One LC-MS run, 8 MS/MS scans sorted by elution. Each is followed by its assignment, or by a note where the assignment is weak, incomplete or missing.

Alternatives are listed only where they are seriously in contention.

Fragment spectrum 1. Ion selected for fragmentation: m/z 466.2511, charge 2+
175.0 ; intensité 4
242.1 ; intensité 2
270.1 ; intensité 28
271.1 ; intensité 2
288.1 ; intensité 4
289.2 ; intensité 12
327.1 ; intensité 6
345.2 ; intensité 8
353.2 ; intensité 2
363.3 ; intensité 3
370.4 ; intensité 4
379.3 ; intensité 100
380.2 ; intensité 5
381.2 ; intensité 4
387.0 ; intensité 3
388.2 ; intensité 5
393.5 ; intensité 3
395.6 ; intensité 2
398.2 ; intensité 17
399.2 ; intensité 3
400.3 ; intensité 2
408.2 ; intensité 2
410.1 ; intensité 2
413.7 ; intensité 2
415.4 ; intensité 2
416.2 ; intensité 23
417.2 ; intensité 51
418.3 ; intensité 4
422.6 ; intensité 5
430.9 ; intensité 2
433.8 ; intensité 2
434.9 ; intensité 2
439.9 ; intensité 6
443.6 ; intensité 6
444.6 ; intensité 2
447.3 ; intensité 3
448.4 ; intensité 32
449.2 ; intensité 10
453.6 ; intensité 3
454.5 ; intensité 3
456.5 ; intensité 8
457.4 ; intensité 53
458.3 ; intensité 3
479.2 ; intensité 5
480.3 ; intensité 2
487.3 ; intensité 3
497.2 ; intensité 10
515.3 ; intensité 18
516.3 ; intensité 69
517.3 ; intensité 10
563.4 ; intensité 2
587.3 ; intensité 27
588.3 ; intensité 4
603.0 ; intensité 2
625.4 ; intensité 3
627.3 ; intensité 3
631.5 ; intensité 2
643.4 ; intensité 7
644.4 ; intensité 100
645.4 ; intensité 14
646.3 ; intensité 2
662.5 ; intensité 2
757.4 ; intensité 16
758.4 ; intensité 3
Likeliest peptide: SSNVQQIR
Match probability: 0.75
Alternatives: SSNQVQIR 0.15
The peaks leave doubt about the order of one residue pair.
Measured neutral mass: 930.488 Da
Interpreted peaks, assuming the first:
mz,ion
289.2,b3+
379.3,y6++
388.2,b4+
398.2,y3-H2O+
416.2,y3+
457.4,parent-H2O++
516.3,b5+
517.3,b5+ isotope
625.4,y5-H2O+
627.3,b6-NH3+
643.4,y5+
644.4,b6+
645.4,b6+ isotope
757.4,y6+ or b7+

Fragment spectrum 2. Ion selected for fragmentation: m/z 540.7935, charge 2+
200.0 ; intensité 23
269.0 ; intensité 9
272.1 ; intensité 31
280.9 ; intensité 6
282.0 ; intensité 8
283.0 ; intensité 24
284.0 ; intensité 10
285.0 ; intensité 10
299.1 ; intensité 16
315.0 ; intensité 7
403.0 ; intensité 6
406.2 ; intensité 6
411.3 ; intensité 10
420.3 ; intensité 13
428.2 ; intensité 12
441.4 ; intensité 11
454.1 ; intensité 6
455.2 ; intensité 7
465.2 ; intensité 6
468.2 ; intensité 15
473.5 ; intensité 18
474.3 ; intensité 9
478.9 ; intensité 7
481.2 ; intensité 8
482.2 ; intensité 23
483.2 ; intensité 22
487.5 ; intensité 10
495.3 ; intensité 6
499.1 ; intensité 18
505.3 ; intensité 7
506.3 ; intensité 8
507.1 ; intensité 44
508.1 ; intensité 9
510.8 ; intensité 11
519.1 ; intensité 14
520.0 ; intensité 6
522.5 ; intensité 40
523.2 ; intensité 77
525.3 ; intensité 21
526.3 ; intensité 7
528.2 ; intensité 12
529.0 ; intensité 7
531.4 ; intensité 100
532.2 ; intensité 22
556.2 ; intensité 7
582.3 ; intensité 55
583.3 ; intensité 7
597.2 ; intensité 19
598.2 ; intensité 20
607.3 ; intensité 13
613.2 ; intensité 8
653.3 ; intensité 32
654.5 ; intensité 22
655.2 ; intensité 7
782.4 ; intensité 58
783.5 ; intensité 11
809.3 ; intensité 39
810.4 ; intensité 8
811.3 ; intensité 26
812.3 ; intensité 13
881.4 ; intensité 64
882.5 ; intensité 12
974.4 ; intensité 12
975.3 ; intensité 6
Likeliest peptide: AQVEAGGPVPR
Match probability: 0.99
Alternatives: none
Molecular formula: C46H77N15O15
Precursor mass error: +0.1 ppm
Measured neutral mass: 1079.572 Da
Interpreted peaks:
mz,ion
200.0,b2+
272.1,y2+
282.0,b3-NH3+
299.1,b3+
428.2,b4+
441.4,y9++
468.2,y4+
481.2,b5-H2O+
482.2,b5-NH3+
499.1,b5+
505.3,y10++
525.3,y5+
526.3,y5+ isotope
528.2,a6+
531.4,parent-H2O++
556.2,b6+
582.3,y6+
583.3,y6+ isotope
613.2,b7+
653.3,y7+
782.4,y8+
783.5,y8+ isotope
809.3,b9+
810.4,b9+ isotope
881.4,y9+
882.5,y9+ isotope

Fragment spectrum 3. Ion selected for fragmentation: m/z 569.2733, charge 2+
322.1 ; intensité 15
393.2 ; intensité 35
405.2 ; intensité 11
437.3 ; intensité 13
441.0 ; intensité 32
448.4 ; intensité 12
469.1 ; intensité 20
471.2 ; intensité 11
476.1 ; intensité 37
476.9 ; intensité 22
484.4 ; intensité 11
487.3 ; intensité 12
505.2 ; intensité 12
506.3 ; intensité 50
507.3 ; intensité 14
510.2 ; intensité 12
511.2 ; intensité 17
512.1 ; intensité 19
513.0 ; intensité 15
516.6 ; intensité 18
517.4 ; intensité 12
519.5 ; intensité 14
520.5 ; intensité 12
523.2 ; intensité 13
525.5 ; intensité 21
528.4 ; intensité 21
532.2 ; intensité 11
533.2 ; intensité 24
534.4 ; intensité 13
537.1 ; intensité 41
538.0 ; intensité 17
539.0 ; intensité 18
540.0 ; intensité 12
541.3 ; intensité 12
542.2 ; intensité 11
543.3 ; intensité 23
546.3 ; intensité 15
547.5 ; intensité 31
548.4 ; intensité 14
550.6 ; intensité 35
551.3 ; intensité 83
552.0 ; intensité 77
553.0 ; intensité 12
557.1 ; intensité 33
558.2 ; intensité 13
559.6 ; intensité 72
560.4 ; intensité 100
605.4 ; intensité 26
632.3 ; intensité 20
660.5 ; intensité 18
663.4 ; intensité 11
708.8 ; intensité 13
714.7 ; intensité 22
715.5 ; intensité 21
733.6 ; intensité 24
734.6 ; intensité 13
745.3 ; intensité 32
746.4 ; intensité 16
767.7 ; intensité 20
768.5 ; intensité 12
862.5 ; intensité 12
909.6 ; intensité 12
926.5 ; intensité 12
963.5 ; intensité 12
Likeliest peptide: DAAM[Oxidation]QVLAM[Oxidation]R
Match probability: 0.99
Alternatives: none
Molecular formula: C45H80N14O16S2
Precursor mass error: +0.2 ppm
Measured neutral mass: 1136.532 Da
Interpreted peaks:
mz,ion
322.1,y2+
393.2,y3+
405.2,b4+
441.0,y7++
476.1,y8++
506.3,y4+
507.3,y4+ isotope
533.2,b5+
560.4,parent-H2O++
605.4,y5+
632.3,b6+
745.3,b7+
746.4,b7+ isotope
963.5,b9+

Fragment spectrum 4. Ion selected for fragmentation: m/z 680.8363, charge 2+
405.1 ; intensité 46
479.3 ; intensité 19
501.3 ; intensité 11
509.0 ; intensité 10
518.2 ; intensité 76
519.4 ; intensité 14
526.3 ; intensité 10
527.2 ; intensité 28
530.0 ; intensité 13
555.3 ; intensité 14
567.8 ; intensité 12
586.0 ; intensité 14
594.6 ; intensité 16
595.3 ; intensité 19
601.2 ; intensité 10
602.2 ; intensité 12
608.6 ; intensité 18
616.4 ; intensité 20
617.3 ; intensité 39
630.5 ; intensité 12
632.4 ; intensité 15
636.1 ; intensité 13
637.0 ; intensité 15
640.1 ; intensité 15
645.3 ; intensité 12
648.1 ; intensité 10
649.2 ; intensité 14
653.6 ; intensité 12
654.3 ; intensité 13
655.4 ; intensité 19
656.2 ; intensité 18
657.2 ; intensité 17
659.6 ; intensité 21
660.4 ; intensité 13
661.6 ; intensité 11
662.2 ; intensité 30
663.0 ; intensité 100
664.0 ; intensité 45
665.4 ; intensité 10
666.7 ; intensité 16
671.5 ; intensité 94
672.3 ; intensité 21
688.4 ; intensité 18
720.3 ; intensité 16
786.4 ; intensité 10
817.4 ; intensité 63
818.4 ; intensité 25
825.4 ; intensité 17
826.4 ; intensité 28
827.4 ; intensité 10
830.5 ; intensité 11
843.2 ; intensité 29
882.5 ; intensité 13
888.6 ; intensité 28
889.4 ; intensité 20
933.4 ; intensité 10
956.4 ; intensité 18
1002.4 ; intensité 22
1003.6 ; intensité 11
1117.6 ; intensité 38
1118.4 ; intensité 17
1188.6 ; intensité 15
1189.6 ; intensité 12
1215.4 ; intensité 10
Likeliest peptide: TAADNAEAVINSGK
Match probability: 0.99
Alternatives: none
Molecular formula: C55H93N17O23
Precursor mass error: -3.7 ppm
Measured neutral mass: 1359.658 Da
Interpreted peaks:
mz,ion
405.1,y4+
518.2,y5+
519.4,y5+ isotope
526.3,b6-H2O+
527.2,b6-NH3+
617.3,y6+
630.5,y13++
671.5,parent-H2O++
688.4,y7+
817.4,y8+
818.4,y8+ isotope
888.6,y9+
889.4,y9+ isotope
956.4,b10+
1002.4,y10+
1003.6,y10+ isotope
1117.6,y11+
1118.4,y11+ isotope
1188.6,y12+
1189.6,y12+ isotope

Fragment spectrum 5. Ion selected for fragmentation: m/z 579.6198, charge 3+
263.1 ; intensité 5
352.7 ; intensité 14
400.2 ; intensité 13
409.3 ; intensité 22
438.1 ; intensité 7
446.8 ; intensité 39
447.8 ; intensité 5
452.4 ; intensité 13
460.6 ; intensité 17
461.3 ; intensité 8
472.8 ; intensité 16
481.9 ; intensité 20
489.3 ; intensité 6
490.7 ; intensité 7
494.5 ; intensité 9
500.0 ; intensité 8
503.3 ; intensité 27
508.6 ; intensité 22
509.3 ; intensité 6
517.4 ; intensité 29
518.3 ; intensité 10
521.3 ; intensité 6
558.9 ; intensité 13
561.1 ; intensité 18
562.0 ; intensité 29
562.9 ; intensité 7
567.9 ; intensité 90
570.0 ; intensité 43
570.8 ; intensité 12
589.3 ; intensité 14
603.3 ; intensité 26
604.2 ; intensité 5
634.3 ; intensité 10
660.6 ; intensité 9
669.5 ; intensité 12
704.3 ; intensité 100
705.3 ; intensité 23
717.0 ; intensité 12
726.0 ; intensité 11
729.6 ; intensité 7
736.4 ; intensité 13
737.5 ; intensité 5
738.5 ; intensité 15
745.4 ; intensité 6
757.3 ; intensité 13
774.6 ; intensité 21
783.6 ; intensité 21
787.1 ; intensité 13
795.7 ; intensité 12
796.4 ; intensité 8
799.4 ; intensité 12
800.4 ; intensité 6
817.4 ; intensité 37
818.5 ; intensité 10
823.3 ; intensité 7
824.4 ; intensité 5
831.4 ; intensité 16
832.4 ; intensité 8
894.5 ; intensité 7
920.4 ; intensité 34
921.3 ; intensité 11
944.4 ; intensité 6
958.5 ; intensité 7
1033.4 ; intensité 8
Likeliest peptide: GNDIKNDYLTNNIDK
Match probability: 0.99
Alternatives: none
Molecular formula: C73H117N21O28
Precursor mass error: -0.1 ppm
Measured neutral mass: 1735.838 Da
Interpreted peaks:
mz,ion
352.7,y6++
400.2,b4+ or y7-H2O++
409.3,y7++
446.8,y11+++
460.6,b8++
489.3,y4+
490.7,y8++
517.4,b9++
558.9,b10-H2O++
567.9,b10++
603.3,y5+
604.2,y5+ isotope
669.5,y11++
704.3,y6+
705.3,y6+ isotope
717.0,y12-H2O++
726.0,y12++
738.5,b13++
757.3,b7+
783.6,y13++
787.1,b14-H2O++
799.4,y7-H2O+
817.4,y7+
818.5,y7+ isotope
920.4,b8+
921.3,b8+ isotope
1033.4,b9+

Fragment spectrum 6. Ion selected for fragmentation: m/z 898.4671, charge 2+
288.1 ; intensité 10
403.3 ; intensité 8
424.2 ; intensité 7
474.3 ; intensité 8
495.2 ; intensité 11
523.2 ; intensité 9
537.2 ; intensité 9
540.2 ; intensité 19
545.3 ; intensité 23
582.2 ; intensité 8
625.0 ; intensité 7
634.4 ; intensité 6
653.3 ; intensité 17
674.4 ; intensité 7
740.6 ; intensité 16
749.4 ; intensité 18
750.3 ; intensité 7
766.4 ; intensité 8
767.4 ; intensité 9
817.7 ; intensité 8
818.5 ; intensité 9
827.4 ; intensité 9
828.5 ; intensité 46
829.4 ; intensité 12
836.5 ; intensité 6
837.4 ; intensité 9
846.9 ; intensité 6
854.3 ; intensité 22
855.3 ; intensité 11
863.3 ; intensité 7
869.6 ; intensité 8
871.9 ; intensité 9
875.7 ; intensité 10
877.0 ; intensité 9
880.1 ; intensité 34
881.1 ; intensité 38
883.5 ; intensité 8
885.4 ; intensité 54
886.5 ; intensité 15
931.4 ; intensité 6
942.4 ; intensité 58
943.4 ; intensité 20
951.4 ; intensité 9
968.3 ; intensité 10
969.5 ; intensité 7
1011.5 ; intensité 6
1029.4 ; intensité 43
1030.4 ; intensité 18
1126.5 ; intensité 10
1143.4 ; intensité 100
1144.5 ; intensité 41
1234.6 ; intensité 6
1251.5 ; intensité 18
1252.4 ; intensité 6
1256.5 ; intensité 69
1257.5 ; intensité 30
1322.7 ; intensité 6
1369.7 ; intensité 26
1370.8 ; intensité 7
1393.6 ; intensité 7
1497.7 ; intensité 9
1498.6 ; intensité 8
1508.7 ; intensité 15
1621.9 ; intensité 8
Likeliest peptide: AAGVQIINSGGPGEAADIR
Match probability: 0.99
Alternatives: none
Molecular formula: C75H126N24O27
Precursor mass error: -1.5 ppm
Measured neutral mass: 1794.920 Da
Interpreted peaks:
mz,ion
288.1,y2+
403.3,y3+
474.3,y4+
523.2,b6-NH3+
540.2,b6+
545.3,y5+
653.3,b7+
674.4,y6+
749.4,b8-H2O+ or y15++
767.4,b8+
818.5,y17-H2O++
827.4,y17++
828.5,y8+
829.4,y8+ isotope
836.5,b9-H2O+
837.4,b9-NH3+
854.3,b9+
855.3,b9+ isotope
883.5,a10+
885.4,y9+
886.5,y9+ isotope
942.4,y10+
943.4,y10+ isotope
951.4,b11-NH3+
968.3,b11+
969.5,b11+ isotope
1011.5,y11-H2O+
1029.4,y11+
1030.4,y11+ isotope
1126.5,y12-NH3+
1143.4,y12+
1144.5,y12+ isotope
1234.6,b14-NH3+
1251.5,b14+
1252.4,b14+ isotope
1256.5,y13+
1257.5,y13+ isotope
1322.7,b15+
1369.7,y14+
1370.8,y14+ isotope
1393.6,b16+
1497.7,y15+
1498.6,y15+ isotope
1508.7,b17+
1621.9,b18+

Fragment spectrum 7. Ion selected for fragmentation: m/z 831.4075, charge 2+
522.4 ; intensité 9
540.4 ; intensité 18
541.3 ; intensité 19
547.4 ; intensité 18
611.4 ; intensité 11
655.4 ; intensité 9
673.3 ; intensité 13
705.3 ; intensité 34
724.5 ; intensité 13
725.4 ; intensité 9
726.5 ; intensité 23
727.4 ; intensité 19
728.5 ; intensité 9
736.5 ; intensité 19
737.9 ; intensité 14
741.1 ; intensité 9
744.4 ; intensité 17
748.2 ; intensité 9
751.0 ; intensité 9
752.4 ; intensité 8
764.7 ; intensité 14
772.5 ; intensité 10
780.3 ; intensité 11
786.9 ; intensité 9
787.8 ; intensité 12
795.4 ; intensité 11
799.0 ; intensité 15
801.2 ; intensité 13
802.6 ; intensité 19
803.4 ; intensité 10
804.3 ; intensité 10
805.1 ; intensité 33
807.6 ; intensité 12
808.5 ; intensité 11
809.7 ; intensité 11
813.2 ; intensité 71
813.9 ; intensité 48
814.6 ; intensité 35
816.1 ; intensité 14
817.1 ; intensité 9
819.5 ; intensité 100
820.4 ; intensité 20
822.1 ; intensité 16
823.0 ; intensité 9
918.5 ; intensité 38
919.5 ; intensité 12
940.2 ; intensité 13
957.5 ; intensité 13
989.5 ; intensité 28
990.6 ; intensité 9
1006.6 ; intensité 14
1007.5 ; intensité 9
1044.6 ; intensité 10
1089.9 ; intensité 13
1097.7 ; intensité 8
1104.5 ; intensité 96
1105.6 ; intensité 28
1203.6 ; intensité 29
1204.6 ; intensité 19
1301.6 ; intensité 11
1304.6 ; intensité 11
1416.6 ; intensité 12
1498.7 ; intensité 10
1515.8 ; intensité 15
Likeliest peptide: GVNSTVDAVNGTWDVK
Match probability: 0.99
Alternatives: none
Molecular formula: C71H112N20O26
Precursor mass error: -3.1 ppm
Measured neutral mass: 1660.800 Da
Interpreted peaks:
mz,ion
540.4,b6-H2O+
541.3,b6-NH3+
547.4,y4+
655.4,b7-H2O+
673.3,b7+
705.3,y6+
744.4,b8+
819.5,y7+
820.4,y7+ isotope
918.5,y8+
919.5,y8+ isotope
957.5,b10+
989.5,y9+
990.6,y9+ isotope
1104.5,y10+
1105.6,y10+ isotope
1203.6,y11+
1204.6,y11+ isotope
1301.6,b13+
1304.6,y12+
1416.6,b14+
1498.7,b15-NH3+
1515.8,b15+

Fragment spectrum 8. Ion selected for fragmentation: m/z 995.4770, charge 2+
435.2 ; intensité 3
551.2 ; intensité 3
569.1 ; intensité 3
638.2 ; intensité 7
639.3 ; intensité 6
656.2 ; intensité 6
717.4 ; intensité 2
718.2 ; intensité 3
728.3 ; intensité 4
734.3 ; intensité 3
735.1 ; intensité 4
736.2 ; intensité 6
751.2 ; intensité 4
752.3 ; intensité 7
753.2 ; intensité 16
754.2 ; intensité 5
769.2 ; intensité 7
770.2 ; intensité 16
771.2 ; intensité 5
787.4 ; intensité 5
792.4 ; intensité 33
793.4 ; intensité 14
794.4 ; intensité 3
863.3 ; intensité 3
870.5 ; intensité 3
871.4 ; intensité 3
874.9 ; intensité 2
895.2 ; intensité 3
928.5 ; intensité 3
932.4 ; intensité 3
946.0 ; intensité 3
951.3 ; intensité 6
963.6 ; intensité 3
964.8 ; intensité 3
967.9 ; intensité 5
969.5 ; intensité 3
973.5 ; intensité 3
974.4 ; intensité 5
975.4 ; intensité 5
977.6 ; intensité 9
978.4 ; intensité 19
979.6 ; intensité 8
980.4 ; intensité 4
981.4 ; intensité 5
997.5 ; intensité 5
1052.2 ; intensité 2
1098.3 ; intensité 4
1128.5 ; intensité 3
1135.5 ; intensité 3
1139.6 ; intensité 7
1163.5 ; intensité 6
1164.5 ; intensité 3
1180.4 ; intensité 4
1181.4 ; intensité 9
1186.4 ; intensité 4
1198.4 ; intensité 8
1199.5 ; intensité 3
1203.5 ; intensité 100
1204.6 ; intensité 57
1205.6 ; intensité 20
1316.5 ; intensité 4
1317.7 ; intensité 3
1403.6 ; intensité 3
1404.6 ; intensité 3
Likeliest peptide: ENNDNSLPQWPM[Oxidation]IIFR
Match probability: 0.90
Alternatives: none
Molecular formula: C88H132N24O27S
Precursor mass error: -1.0 ppm
Measured neutral mass: 1988.939 Da
Interpreted peaks:
mz,ion
435.2,y3+
569.1,b5-H2O+
656.2,b6-H2O+
769.2,b7-H2O+
770.2,b7-NH3+
771.2,b7-NH3+ isotope
787.4,b7+
792.4,y6+
793.4,y6+ isotope
978.4,y7+
979.6,y7+ isotope
1180.4,b10-H2O+
1181.4,b10-NH3+
1198.4,b10+
1199.5,b10+ isotope
1203.5,y9+
1204.6,y9+ isotope
1403.6,y11+
1404.6,y11+ isotope

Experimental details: The protease here was trypsin. Fragmentation by CID; spectra measured on LTQ Orbitrap Velos. Expect fragment mass errors of up to 0.5 m/z.